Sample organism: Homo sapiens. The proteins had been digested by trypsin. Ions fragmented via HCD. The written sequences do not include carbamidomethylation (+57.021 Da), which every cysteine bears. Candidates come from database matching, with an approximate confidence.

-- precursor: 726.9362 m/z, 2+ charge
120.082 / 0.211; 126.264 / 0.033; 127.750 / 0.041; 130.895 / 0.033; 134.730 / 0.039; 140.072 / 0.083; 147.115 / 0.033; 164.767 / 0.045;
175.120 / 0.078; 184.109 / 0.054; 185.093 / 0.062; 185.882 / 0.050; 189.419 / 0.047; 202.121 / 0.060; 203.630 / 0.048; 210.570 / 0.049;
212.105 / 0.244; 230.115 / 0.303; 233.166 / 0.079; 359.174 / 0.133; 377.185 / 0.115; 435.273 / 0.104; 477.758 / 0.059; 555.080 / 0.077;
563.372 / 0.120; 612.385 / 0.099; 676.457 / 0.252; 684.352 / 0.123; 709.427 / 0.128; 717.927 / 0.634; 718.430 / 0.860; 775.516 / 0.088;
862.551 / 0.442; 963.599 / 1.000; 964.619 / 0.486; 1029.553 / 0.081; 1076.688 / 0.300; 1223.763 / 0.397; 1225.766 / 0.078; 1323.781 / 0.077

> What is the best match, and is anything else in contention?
{"QTFITSVIKFLR": "99%"}

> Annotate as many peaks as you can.
120.08 (Imm-F), 175.12 (y1), 202.12 (a2), 212.11 (b2-18), 230.12 (b2), 359.17 (b3-18), 377.19 (b3), 435.27 (y3), 563.37 (y4), 612.39 (y10(2+)), 676.46 (y5), 717.93 (p-18(2+)), 718.43 (p-17(2+)), 775.52 (y6), 862.55 (y7), 963.60 (y8), 1076.69 (y9), 1223.76 (y10)

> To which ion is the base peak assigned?
m/z 963.599 = y8; the last 8 residues (TSVIKFLR), charge 1+.